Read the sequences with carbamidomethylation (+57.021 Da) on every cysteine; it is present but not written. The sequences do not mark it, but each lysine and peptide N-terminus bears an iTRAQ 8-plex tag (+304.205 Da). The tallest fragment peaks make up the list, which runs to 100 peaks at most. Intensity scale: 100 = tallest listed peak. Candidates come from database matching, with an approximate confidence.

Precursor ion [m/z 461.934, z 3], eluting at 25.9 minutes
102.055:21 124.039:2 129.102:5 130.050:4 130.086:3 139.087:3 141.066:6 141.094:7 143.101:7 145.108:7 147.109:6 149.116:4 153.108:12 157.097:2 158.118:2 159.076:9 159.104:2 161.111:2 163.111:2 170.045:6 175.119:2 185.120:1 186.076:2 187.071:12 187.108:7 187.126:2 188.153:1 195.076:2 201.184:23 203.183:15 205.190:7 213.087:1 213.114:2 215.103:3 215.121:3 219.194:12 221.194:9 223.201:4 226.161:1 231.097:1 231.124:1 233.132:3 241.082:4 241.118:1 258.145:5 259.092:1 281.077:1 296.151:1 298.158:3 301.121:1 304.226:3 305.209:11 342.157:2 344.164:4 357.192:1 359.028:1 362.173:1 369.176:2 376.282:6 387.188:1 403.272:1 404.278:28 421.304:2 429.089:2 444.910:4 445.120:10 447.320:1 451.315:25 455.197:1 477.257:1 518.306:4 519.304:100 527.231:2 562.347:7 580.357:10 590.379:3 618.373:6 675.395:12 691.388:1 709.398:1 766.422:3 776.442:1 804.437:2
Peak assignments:
451.315,y(1)
226.161,y(1)^2
580.357,y(2)
709.398,y(3)
766.422,y(4)
404.278,b(1)
519.304,b(2)
618.373,b(3)
675.395,b(4)
804.437,b(5)
562.347,y(2)-H2O
691.388,y(3)-H2O
376.282,a(1)
590.379,a(3)
776.442,a(5)
129.102,int(VG-CO)
157.097,int(VG)
159.076,int(GE-CO)
187.071,int(GE)
187.108,int(DV-CO)
215.103,int(DV)
231.097,int(EE-CO)
241.082,int(EE-H2O)
259.092,int(EE)
102.055,E immonium
305.209,whole tag
Assignment: VDVGEEK (confidence 0.99)
Chemical formula: C46[13C]14H102N14[15N]2O20; Theoretical neutral mass: 1382.7867 Da; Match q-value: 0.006; Source protein: Cystatin-B (Cstb, P01041); Protein positions: 57-63; Measured neutral mass: 1382.780 Da; Residues the ladder does not order: none

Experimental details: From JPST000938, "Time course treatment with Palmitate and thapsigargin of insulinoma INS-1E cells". Sample origin: Rattus rattus. Conditions of this sample: material: INS-1E insulinoma cells; strain: INS-1E. Cleaved with trypsin. The spectra come from LTQ Orbitrap Velos, and fragmentation was by HCD.